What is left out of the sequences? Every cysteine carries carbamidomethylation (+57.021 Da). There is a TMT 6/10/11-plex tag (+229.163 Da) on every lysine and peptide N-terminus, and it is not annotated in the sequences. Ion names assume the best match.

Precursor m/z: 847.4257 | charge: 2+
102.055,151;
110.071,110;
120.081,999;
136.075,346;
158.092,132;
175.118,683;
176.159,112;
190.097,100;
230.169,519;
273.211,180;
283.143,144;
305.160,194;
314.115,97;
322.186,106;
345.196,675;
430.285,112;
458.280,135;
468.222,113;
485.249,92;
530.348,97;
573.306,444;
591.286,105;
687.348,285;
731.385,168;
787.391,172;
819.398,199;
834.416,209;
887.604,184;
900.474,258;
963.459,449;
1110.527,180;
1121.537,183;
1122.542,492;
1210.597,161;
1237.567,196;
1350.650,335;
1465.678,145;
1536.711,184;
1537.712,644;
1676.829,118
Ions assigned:
mz,ion
102.055,E immonium
120.081,F immonium
136.075,Y immonium
158.092,y1-NH3
175.118,y1
230.169,whole tag
305.160,y2-NH3
322.186,y2
345.196,b1
430.285,a2
458.280,b2
468.222,y3-NH3
485.249,y3
573.306,b3
687.348,b4
731.385,y5
834.416,b5
963.459,b6
1110.527,b7
1121.537,y8
Best match: DIDNFEFVYFR (confidence 0.99)
Calculated mass: 1692.8351 Da; Error: +1.1 ppm; Explained intensity: 60%; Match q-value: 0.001; Organism: Nematostella vectensis; Observed mass: 1692.837 Da; Order taken from the database: none

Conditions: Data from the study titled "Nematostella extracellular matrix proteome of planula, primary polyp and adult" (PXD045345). Sample origin: Nematostella vectensis. Recorded for this sample: material: decellularized mesoglea (extracellular matrix). Proteolysis was carried out with trypsin. Spectra were acquired on Q Exactive.